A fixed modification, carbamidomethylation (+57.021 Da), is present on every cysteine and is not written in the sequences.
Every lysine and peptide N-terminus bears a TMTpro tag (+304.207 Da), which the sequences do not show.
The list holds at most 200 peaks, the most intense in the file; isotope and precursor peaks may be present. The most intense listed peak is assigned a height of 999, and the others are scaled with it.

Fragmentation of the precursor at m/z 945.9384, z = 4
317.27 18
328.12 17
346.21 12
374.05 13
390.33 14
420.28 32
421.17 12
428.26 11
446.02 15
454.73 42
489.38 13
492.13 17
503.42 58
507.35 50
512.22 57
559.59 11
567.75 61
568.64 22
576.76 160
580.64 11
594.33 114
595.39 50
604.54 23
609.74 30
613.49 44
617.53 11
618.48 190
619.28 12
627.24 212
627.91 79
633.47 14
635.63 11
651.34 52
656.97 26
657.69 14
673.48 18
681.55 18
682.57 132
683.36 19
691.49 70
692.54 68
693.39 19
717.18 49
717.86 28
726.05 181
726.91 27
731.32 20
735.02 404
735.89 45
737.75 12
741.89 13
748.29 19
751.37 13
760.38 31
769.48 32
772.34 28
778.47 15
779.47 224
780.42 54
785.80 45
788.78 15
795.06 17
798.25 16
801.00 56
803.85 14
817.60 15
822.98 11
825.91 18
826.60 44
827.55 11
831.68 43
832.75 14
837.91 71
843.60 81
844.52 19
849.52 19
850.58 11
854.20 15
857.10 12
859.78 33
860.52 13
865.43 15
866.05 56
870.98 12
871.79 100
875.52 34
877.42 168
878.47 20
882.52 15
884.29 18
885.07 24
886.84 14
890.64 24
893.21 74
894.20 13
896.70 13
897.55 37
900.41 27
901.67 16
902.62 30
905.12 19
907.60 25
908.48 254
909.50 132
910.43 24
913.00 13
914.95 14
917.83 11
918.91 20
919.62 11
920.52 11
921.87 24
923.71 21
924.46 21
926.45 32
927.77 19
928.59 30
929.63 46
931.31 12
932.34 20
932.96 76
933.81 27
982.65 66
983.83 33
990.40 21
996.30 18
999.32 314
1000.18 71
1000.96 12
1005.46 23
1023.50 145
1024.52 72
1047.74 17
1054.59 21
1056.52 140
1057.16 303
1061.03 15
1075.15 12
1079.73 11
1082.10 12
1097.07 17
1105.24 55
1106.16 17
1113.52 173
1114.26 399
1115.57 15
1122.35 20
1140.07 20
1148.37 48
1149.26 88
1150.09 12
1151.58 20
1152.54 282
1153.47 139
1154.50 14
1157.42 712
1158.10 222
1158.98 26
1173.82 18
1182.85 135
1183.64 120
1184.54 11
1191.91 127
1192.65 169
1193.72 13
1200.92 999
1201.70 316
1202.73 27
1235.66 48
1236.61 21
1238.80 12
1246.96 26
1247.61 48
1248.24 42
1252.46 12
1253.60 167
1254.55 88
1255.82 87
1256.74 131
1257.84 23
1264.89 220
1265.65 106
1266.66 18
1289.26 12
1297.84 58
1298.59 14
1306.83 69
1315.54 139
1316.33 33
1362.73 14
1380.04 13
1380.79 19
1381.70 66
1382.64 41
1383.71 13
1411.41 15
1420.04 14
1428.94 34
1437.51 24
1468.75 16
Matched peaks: 420.28 -> b1 | 421.17 -> b1 M+1 | 507.35 -> b2 | 576.76 -> b8 2+ | 594.33 -> b3 | 595.39 -> b3 M+1 | 651.34 -> b4 | 735.02 -> b11 2+ | 779.47 -> b5 | 780.42 -> b5 M+1 | 843.60 -> y23 3+ | 877.42 -> y24 3+ | 908.48 -> b6 | 909.50 -> b6 M+1 | 982.65 -> y8 | 983.83 -> y8 M+1 | 999.32 -> y18 2+ or b16 2+ | 1005.46 -> b7-H2O | 1023.50 -> b7 | 1024.52 -> b7 M+1 | 1056.52 -> y19 2+ | 1113.52 -> y20 2+ | 1152.54 -> b8 | 1153.47 -> b8 M+1 | 1157.42 -> y21 2+ | 1200.92 -> y22 2+ | 1253.60 -> b9 | 1254.55 -> b9 M+1 | 1255.82 -> y23-H2O 2+ | 1264.89 -> y23 2+ | 1315.54 -> y24 2+ | 1381.70 -> b10 | 1382.64 -> b10 M+1
What it could be:
1. DSSGQEDETQSSNDDPSQSVASQDAQEIIRPR, probability 0.99
Mods: only the fixed ones; Chemical formula: C144[13C]7H243N45[15N]2O66; Error: -0.9 ppm; Matched intensity: 46%; Bond coverage: 14 of 31; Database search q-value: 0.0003; Protein match: Mesoderm induction early response protein 1 (MIER1, Q8N108); Residues: 120-151; Organism: Homo sapiens; Observed mass: 3779.724 Da; Order taken from the database: D14-D24, A25-R32

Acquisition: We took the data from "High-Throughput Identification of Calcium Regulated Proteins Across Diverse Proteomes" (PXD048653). This sample is of Homo sapiens origin. HEK293T lysate mixed with EGTA, CaCl2, MgCl2 or both, heated 42-62 °C, soluble fraction collected; reduced, alkylated, SP3 cleanup, LysC/trypsin digestion, TMTpro labelling, fractionation; Orbitrap Eclipse LC-MS/MS. Conditions of this sample: strain: HEK293T; material: cell lysate, soluble fraction after heating; treatment: thermal gradient 42-62 °C (PISA); fraction: 2. The protease here was trypsin. The spectra come from Orbitrap Eclipse, and fragmentation was by CID. MS2 resolution: low (0.5 m/z tolerance).